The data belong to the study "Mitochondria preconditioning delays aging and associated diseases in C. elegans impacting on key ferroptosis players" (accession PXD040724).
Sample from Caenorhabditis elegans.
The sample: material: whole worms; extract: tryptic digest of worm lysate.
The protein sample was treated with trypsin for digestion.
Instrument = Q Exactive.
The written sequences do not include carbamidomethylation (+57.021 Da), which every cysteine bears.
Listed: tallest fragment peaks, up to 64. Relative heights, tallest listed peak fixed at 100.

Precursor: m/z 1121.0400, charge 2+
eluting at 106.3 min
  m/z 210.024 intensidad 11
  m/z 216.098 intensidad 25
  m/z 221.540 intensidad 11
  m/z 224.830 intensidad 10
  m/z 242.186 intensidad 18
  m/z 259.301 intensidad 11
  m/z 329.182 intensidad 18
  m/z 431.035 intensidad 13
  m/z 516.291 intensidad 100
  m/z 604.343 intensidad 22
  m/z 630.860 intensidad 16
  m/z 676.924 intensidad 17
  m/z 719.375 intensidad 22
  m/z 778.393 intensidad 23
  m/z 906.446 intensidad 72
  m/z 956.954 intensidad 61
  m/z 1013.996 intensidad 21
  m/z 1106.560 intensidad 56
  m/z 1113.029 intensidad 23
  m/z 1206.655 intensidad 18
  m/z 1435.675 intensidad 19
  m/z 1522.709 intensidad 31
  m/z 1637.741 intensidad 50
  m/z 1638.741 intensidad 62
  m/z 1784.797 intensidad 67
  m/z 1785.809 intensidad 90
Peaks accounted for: 516.29: y5, 778.39: y7 +FD, 906.45: y8 +Q, 1106.56: y10 +TV, 1435.68: y13 +DDV, 1522.71: y14 +S, 1637.74: y15 +D, 1784.80: y16 +F, 956.95: y17++ +K, 216.10: b2 +NT, 329.18: b3 +L, 604.34: b5 +KF, 719.38: b6 +D, 242.19: internal-LK, 1638.74: y15 13C, 1785.81: y16 13C
Candidates, best first:
1. NTLKFDSDDVTVQFDGVNAR - 99%
Calculated mass: 2240.0709 Da
Precursor error: -2.4 ppm
Explained intensity: 83%
Cleavages seen: 10 of 19
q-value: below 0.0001
Protein: Vitellogenin-6 (vit-6, P18948)
Protein positions: 1445-1464
Organism: Caenorhabditis elegans
Precursor neutral mass: 2240.065 Da
Residues whose order the peaks leave open: N1-T2, D8-V10, T11-V12, F14-D15, G16-R20